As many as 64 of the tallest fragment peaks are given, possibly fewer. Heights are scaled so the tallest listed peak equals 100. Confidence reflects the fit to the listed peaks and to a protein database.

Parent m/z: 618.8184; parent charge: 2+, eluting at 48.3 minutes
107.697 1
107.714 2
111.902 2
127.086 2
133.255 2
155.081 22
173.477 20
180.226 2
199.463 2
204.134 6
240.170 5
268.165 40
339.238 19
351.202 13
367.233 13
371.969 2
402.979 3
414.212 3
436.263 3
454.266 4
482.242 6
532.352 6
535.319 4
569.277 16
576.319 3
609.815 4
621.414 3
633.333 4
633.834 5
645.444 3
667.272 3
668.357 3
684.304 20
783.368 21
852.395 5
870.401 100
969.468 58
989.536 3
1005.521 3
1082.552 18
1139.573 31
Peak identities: 204.134 y2+, 351.202 y3+, 482.242 y4+, 569.277 y5+, 684.304 y6+, 783.368 y7+, 870.401 y8+, 969.468 y9+, 1082.552 y10+, 1139.573 y11+, 155.081 b2+, 268.165 b3+, 367.233 b4+, 454.266 b5+, 668.357 b7+, 667.272 y6-NH3+, 852.395 y8-H2O+, 535.319 b6-H2O+, 127.086 a2+, 240.170 a3+, 339.238 a4+, 609.815 precursor-H2O++
Leading candidate: PGLVSVDSMFGK
P(correct): 99%
Elemental formula: C55H89N13O17S
Theoretical neutral mass: 1235.6220 Da
Mass error: +0.2 ppm
Intensity explained: 85%
Bond coverage: 10 of 11
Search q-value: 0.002
Observed mass: 1235.622 Da
Residues whose order the peaks leave open: G11-K12

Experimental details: The sample was sourced from Schizosaccharomyces japonicus. Recorded for this sample: material: vegetative cells; genotype: Pab2-TurboID fusion; treatment: bait: Pab2-TurboID proximity labeling; extract: streptavidin enrichment of biotinylated proteins. The peptides come from proteins digested with trypsin. Acquired on Orbitrap Fusion with HCD.